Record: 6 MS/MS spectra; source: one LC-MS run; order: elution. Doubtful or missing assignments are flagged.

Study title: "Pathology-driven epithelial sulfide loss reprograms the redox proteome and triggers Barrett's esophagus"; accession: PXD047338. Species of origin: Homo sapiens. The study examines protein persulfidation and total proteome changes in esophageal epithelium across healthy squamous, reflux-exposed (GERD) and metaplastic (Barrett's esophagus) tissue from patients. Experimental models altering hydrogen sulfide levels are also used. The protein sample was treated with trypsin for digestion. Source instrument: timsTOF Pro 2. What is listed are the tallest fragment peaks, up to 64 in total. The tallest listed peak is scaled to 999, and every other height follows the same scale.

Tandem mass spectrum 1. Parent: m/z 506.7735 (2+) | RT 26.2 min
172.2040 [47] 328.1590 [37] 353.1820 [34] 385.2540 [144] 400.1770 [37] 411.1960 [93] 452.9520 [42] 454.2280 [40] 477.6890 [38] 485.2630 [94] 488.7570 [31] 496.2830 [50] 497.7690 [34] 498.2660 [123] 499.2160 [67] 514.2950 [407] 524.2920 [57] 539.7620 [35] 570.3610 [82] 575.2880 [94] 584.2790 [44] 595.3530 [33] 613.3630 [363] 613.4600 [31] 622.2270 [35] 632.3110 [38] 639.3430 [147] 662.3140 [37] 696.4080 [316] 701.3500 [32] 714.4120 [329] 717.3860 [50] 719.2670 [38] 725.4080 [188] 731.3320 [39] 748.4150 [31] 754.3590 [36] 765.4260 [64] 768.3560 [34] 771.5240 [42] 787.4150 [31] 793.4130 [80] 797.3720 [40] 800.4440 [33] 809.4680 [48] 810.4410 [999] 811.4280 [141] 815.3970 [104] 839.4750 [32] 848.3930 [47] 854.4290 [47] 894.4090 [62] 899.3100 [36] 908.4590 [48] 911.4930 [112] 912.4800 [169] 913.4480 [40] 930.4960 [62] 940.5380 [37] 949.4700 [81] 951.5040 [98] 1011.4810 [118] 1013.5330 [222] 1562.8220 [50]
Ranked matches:
1. TTNT[Dehydrated]VEPLR (prob. 80%)
Fragment annotation: y3 385.2540, b4 400.1770, y4-H2O 496.2830, precursor-H2O++ 497.7690, y4 514.2950, y5-H2O 595.3530, y5 613.3630, y7-NH3 793.4130, y7 810.4410, y8 911.4930

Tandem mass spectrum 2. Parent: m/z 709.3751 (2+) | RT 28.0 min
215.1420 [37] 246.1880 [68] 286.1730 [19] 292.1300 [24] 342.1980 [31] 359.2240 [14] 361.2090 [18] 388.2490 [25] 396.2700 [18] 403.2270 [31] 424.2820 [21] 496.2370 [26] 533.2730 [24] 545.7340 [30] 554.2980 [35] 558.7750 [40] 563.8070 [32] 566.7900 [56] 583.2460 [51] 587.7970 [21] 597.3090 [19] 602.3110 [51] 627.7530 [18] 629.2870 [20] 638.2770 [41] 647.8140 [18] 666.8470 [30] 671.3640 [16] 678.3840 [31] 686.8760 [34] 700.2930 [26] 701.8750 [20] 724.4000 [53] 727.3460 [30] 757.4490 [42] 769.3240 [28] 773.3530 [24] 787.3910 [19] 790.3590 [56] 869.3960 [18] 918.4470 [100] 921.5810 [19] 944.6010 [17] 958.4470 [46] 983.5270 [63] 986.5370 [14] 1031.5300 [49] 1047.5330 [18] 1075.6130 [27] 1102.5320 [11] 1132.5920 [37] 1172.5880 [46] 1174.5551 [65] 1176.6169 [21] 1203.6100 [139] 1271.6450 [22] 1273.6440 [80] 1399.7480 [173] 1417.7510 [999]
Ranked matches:
1. TLATIKEQN[Deamidated]GDVK (prob. 85%)
2. TLATIKEQ[Deamidated]NGDVK (prob. 10%)
The peaks do not settle the modification site.
Organism: Homo sapiens
Fragment annotation (first sequence): b2 215.1420, b3 286.1730, y3 361.2090, y10++ 566.7900, y11++ 602.3110, b7 757.4490, y7 790.3590, y8 918.4470, y9 1031.5300, y10 1132.5920, b11 1172.5880, y11 1203.6100, b12 1271.6450, precursor 1417.7510

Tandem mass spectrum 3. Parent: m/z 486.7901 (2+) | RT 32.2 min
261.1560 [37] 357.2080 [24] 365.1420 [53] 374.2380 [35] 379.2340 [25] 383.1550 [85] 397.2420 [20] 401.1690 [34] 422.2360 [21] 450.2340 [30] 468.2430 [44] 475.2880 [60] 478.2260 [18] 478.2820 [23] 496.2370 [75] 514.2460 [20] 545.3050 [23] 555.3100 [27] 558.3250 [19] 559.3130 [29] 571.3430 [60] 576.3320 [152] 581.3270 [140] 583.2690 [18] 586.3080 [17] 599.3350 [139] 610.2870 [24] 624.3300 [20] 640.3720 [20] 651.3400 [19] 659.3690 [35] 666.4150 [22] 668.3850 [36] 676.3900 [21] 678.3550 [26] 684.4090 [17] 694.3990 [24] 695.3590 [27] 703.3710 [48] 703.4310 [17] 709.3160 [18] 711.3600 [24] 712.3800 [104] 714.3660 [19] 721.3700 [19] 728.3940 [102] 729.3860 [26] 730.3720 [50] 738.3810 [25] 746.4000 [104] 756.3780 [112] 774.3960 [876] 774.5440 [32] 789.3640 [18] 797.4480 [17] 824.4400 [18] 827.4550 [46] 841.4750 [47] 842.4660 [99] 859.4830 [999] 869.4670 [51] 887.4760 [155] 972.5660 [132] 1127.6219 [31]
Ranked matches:
1. IIST[Dehydrated]TTLNK (prob. 65%)
2. IIS[Dehydrated]TTTLNK (prob. 20%)
The peaks do not settle the modification site.
Organism: Homo sapiens
Fragment annotation (first sequence): y2 261.1560, y3-NH3 357.2080, y3 374.2380, b4-H2O 379.2340, b4 397.2420, y4 475.2880, y5-H2O 558.3250, a6 571.3430, y5 576.3320, b6-H2O 581.3270, b6 599.3350, y6 659.3690, y7-H2O 728.3940, y7 746.4000, y8-H2O 841.4750, y8 859.4830, precursor 972.5660

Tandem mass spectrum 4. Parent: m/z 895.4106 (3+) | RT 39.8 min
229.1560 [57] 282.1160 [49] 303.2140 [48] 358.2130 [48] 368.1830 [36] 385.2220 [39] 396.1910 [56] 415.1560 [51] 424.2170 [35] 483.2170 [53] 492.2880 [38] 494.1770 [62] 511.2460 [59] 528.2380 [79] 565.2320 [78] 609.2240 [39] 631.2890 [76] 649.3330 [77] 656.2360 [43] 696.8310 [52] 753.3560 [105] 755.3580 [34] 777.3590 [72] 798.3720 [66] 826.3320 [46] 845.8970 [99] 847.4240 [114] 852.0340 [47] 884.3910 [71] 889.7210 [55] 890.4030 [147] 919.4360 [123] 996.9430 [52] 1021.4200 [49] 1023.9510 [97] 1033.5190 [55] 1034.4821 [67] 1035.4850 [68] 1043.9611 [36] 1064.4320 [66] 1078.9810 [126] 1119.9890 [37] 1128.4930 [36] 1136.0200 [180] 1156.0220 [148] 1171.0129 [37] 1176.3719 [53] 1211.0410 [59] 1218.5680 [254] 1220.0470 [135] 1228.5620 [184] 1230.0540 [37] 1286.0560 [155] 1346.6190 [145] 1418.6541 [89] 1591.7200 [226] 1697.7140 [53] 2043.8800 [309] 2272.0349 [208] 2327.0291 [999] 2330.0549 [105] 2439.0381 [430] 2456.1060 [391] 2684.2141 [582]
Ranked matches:
1. LDQGNLHTS[Formyl]VSSAQGQDAAQSEEKR (prob. 20%)
2. LDQGNLHT[Formyl]SVSSAQGQDAAQSEEKR (prob. 15%)
The peaks do not settle the modification site.
Fragment annotation (first sequence): y2 303.2140, b4-H2O 396.1910, internal DQGN 415.1560, y7++ 424.2170, b5 528.2380, y5-NH3 631.2890, b15-H2O++ 753.3560, y16++ 845.8970, y7 847.4240, y21++ 1136.0200, y22-NH3++ 1156.0220, y11 1218.5680, y23-NH3++ 1220.0470, y23++ 1228.5620, y24++ 1286.0560, y12 1346.6190, y15 1591.7200, y19 2043.8800, y23 2456.1060

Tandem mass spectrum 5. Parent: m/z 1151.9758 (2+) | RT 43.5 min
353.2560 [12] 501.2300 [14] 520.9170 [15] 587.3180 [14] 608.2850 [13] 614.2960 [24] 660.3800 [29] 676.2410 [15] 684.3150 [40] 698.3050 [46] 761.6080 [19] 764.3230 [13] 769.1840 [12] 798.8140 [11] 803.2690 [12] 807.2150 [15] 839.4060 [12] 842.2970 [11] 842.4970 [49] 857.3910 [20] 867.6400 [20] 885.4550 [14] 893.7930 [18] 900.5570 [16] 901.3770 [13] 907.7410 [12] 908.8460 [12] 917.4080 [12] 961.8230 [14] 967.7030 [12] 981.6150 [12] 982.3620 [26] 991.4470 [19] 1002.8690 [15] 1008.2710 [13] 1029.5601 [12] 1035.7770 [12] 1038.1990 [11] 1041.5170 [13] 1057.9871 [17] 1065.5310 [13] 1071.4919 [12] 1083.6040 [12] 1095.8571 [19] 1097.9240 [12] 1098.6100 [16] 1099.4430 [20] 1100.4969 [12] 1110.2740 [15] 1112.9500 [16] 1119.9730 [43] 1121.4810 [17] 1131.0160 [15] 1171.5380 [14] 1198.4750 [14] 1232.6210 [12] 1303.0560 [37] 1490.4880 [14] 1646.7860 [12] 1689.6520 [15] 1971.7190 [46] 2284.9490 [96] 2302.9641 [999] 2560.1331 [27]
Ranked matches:
1. GGSGELLENTM[Oxidation]EAM[Dioxidation]ENSMAQR (prob. 15%)
2. GGSGELLENTMEAM[Dioxidation]ENSM[Oxidation]AQR (prob. 15%)
3. GGSGELLENTM[Oxidation]EAMENSM[Dioxidation]AQR (prob. 5%)
The peaks do not settle the modification site.
Fragment annotation (first sequence): b6 501.2300, b9-H2O 839.4060, b9 857.3910, y10 1198.4750, y14 1689.6520, precursor 2302.9641

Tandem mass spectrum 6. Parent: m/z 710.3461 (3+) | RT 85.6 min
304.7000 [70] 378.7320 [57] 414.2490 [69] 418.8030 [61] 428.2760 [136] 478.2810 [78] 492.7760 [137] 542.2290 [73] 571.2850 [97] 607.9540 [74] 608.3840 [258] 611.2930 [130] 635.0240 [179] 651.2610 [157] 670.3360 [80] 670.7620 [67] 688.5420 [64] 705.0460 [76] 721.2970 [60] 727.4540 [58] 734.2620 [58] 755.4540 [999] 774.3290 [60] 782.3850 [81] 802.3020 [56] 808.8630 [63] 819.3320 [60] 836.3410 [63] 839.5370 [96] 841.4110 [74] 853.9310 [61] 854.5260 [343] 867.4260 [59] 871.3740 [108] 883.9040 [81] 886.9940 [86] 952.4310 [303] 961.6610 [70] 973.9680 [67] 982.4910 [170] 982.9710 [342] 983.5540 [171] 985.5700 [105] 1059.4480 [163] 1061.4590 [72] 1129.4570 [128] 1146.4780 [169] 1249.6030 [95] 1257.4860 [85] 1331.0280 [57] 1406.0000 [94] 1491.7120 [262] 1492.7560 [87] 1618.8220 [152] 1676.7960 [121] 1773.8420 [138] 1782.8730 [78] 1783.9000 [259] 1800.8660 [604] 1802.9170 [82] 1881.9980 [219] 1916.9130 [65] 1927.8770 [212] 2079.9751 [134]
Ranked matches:
1. RPIIQFVESGDDKNSNYF (prob. 90%)
Organism: Homo sapiens
Fragment annotation: b5++ 304.7000, b5 608.3840, b12-H2O++ 670.3360, b6 755.4540, b7 854.5260, b17-NH3++ 973.9680, b17++ 982.4910, b8 983.5540, y9 1059.4480, y10-NH3 1129.4570, y10 1146.4780, y11-H2O 1257.4860, b16-H2O 1782.8730, b16 1800.8660